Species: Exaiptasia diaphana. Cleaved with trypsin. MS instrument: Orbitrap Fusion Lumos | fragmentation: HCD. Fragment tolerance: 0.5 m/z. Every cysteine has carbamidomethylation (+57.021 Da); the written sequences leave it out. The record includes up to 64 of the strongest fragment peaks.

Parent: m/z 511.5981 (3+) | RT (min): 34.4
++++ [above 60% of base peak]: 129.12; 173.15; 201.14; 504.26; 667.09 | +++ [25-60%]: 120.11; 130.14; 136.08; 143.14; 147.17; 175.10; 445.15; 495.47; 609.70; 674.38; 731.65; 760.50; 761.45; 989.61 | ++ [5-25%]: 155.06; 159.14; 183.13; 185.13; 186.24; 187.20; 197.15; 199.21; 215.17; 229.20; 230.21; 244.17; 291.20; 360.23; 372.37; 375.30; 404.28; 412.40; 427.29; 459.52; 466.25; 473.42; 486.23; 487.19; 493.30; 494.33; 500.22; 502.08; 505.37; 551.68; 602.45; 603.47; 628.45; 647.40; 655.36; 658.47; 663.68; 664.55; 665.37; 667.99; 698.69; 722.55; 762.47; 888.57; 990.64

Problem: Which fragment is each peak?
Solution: 147.17 = y1; 291.20 = y3; 404.28 = y4; 647.40 = y6; 760.50 = y7; 888.57 = y8; 989.61 = y9; 495.47 = y9^2; 609.70 = y11^2; 667.09 = y12^2; 731.65 = y13^2; 201.14 = b2; 129.12 = y1-H2O; 183.13 = b2-H2O; 173.15 = a2; 445.15 = y8^2 or y12^3; 990.64 = y9 M+1

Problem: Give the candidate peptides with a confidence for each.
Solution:
1) AEDDITKLNELGSK (99%)

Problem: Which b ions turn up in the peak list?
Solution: b2.

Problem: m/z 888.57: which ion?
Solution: m/z 888.57 is assigned as y8, that is, the last 8 residues (KLNELGSK), charge 1+.